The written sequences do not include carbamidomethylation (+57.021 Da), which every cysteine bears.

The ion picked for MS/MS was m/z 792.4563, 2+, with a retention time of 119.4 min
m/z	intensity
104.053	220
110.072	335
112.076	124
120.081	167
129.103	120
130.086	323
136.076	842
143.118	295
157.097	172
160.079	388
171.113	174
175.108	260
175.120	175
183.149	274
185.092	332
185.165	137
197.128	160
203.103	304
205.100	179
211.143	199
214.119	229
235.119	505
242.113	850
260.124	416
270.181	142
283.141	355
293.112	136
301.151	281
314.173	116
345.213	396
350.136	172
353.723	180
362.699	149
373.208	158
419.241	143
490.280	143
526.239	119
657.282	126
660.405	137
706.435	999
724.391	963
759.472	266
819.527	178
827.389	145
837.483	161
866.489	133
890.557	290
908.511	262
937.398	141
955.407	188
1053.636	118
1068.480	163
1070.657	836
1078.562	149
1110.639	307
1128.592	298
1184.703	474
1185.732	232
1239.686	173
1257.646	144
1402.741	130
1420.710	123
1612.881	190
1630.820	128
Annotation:
y1: 175.120
y6: 660.405
y7: 759.472
y10: 1070.657
y11: 1184.703
b2: 214.119
b3: 301.151
b12: 1239.686
y10-NH3: 1053.636
b3-H2O: 283.141
Putative peptide: VNSVNPTIVLTTLGR
Confidence: high
Next best: none in contention
Mods: none | Monoisotopic mass: 1582.9043 Da | Error: -3.9 ppm | Observed mass: 1582.898 Da
Probably mixed in: TTGIVMDSGDGVSHTVPIYEGYALPHAILR, charge 4, m/z 793.16; its peaks: b2 203.103, b3 260.124, b4 373.208, y6 706.435, y8 890.557, y10 1110.639, y12 1402.741, y14 1612.881

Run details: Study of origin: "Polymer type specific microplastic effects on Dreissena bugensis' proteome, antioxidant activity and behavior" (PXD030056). The sample originates from Dreissena rostriformis bugensis. Digested with trypsin. For these measurements the instrument was Q Exactive HF-X.